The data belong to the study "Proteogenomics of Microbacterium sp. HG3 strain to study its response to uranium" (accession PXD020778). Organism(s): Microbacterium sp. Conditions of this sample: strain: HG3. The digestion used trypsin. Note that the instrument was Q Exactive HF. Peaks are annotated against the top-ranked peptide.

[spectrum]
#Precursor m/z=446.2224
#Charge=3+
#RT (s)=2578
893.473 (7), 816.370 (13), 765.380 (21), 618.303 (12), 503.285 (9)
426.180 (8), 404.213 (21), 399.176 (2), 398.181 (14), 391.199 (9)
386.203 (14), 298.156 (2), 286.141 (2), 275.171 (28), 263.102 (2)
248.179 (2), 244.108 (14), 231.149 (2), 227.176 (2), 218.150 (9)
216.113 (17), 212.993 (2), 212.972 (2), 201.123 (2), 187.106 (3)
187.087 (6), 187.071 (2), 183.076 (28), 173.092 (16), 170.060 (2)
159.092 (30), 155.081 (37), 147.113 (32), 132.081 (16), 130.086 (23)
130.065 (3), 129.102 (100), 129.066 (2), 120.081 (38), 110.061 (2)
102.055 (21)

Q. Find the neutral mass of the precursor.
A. The expression (m/z − 1.00728) × 3 evaluates to 1335.645 Da.

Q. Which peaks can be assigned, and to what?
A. 147.11 y1 +K, 218.15 y2 +A, 275.17 y3 +G, 404.21 y4 +E, 503.29 y5 +V, 618.30 y6 +D, 765.38 y7 +F, 893.47 y8 +K, 129.10 y1-H2O, 130.09 y1-NH3, 201.12 y2-NH3, 386.20 y4-H2O, 183.08 b2-H2O, 426.18 b4-H2O, 816.37 b7-H2O, 102.06 a1, 173.09 a2, 129.07 internal AG, 187.07 internal EG, 216.11 internal GW-CO, 244.11 internal GW, 263.10 internal FD, 286.14 internal VEG, 391.20 internal KFD, 120.08 imm. F, 159.09 imm. W

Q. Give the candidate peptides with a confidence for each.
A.
  EAGWKFDVEGAK (prob. 99%)

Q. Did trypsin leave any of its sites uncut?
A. Missed after K5; count 1.